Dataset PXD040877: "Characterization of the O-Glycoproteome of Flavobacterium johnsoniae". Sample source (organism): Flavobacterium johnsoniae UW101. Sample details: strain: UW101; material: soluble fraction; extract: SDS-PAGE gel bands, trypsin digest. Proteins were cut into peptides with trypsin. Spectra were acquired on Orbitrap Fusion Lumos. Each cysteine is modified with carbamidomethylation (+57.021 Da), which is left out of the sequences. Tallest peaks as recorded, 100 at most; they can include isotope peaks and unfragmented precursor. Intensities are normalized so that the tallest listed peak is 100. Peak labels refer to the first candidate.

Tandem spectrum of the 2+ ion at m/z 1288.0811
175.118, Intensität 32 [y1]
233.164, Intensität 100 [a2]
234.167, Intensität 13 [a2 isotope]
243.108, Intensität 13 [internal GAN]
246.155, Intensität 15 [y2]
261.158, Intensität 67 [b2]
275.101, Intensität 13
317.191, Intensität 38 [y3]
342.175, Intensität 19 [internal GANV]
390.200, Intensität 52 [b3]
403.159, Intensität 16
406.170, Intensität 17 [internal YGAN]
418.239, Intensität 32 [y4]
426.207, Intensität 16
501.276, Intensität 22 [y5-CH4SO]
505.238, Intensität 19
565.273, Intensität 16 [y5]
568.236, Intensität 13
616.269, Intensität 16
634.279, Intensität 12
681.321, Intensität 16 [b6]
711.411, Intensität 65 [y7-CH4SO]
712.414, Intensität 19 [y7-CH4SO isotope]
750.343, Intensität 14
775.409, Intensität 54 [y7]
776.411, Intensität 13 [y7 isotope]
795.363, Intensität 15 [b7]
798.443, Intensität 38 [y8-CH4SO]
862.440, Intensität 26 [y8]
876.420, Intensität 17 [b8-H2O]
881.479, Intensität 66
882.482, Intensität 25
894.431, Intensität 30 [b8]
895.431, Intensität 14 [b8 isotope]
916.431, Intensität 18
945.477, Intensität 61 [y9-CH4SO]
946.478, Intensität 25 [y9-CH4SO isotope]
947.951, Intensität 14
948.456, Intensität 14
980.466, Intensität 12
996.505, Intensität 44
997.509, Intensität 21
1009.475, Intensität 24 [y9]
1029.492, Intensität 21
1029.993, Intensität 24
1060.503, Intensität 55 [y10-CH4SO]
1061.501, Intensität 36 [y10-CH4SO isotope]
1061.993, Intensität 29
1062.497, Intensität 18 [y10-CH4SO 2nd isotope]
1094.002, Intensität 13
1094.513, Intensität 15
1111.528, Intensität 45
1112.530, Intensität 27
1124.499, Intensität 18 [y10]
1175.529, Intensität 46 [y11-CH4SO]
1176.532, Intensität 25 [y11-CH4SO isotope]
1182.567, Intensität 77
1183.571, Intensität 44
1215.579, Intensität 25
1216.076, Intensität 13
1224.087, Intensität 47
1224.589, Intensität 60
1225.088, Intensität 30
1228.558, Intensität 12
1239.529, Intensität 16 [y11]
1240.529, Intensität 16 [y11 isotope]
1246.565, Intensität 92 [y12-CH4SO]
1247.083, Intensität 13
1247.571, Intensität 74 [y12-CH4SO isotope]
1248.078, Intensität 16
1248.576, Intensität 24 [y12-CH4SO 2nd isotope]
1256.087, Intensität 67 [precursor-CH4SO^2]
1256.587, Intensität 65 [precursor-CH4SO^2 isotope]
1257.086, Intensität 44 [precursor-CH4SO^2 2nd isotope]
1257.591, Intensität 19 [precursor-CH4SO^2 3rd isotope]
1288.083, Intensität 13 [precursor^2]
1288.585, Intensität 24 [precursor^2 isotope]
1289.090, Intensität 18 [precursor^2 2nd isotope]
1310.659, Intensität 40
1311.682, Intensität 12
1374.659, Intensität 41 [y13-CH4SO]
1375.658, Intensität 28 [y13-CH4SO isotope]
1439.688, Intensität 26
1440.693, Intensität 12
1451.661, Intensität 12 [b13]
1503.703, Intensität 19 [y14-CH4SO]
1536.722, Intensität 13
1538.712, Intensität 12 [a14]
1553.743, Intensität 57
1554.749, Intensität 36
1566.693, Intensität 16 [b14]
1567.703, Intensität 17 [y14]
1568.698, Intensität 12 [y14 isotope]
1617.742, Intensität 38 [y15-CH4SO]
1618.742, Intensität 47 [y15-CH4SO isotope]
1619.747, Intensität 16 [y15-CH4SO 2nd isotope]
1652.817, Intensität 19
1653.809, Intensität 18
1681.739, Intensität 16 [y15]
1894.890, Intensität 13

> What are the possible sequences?
FIEYGANVNEKADDM[Oxidation]SPLM[Oxidation]TAAR [99%]

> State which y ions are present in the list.
y1, y2, y3, y4, y5, y7, y8, y9, y10, y11, y14 and y15.

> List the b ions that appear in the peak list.
b2, b3, b6, b7, b8, b13 and b14.